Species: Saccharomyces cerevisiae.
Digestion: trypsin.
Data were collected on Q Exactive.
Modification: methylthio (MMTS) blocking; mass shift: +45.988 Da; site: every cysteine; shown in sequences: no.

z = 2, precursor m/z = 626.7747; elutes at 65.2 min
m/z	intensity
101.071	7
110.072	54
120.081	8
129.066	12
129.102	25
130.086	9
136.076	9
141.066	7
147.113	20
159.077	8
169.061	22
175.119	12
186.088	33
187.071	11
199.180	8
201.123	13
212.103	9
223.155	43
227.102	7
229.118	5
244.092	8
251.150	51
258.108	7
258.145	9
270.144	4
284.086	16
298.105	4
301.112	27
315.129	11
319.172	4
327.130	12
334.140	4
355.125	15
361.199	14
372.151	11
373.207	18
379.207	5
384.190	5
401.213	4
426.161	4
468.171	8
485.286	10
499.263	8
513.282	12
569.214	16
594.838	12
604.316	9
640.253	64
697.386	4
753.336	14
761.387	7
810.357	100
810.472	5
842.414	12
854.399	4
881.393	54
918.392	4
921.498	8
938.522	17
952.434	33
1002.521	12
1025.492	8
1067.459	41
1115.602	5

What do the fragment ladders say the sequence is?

The precursor has m/z 626.7747 and charge 2+, which gives a neutral mass of 1251.535 Da.

The y series goes from the C-terminus, and its starting value is water plus a proton (19.018):
y1 175.119: +156.101 = R
y3 319.172: +144.053 = a gap that fits G + S (order open)
y4 468.171: +148.999 = C(+45.99)
y5 569.214: +101.043 = T
y6 640.253: +71.039 = A
y7 753.336: +113.083 = L/I
y8 810.357: +57.021 = G
y9 881.393: +71.036 = A
y10 952.434: +71.041 = A
y11 1067.459: +115.025 = D
MH+ exceeds the last y ion by 185.08, corresponding to a gap that fits A + N, or G + Q (order open)

b-ion series, N-terminus onward, starting at 1.007 (a proton):
b2 186.088: +185.081 = a gap that fits A + N, or G + Q (order open)
b3 301.112: +115.024 = D
b4 372.151: +71.039 = A

These singly charged ions give only part of the sequence: <gap 185.081>DAAGLATC<gap 144.053>R. L stands for leucine or isoleucine, which have the same mass.

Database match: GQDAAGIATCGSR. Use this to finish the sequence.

185.081 Da is GQ, whose residues add up to 185.080.
144.053 Da is GS, whose residues add up to 144.053.
Peptide mass: 1251.534 Da (calculated).

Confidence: very strong, 99%
Fragment annotation:
y8 810.36
y6 640.25
y9 881.39
y11 1067.46
b2 186.09
y10 952.43
b3 301.11
b2-NH3 169.06
b3-NH3 284.09
y5 569.21
b4-NH3 355.13
y7 753.34
y1 175.12
int(AG) 129.07
b4 372.15
int(DA) 187.07
int(QDA) 315.13
y4 468.17
int(DA-CO) 159.08
int(QD) 244.09
int(DAA) 258.11
imm(Q) 101.07
b5-NH3 426.16
y3 319.17